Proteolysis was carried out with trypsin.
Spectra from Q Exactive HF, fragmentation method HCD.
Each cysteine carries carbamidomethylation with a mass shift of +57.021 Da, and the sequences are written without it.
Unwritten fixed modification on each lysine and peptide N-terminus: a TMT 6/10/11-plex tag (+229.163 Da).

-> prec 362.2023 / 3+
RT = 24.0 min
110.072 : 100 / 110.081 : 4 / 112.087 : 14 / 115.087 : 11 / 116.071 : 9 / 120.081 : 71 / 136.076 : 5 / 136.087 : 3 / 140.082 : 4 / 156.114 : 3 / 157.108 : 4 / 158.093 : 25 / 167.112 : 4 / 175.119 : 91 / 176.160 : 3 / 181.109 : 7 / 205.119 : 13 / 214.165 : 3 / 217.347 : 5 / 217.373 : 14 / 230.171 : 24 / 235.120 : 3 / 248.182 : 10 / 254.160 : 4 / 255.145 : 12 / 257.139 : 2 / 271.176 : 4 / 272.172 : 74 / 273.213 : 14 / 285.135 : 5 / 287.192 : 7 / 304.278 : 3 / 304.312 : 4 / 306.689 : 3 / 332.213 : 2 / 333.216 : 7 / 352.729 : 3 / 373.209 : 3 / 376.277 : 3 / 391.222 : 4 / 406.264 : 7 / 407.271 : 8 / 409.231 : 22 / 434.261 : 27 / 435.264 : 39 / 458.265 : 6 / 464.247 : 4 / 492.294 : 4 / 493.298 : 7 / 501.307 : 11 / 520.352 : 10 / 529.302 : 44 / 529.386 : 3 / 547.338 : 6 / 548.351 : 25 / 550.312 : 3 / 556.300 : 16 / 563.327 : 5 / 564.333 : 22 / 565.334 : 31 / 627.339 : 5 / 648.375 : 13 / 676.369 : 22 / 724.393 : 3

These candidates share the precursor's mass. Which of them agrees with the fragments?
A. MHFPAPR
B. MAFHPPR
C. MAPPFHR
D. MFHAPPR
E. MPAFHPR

Answer: E

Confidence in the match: confident
Identified fragments: 110.072 -> imm(H), 112.087 -> imm(R-NH3), 120.081 -> imm(F), 157.108 -> y1-H2O, 158.093 -> y1-NH3, 175.119 -> y1, 205.119 -> y3²⁺, 230.171 -> tag ion, 235.120 -> int HP, 254.160 -> y2-H2O, 255.145 -> y2-NH3, 257.139 -> int FH-CO, 272.172 -> y2, 285.135 -> int FH, 333.216 -> a1, 391.222 -> y3-H2O, 409.231 -> y3, 458.265 -> b2, 501.307 -> a3, 529.302 -> b3, 556.300 -> y4, 627.339 -> y5, 648.375 -> a4, 676.369 -> b4, 724.393 -> y6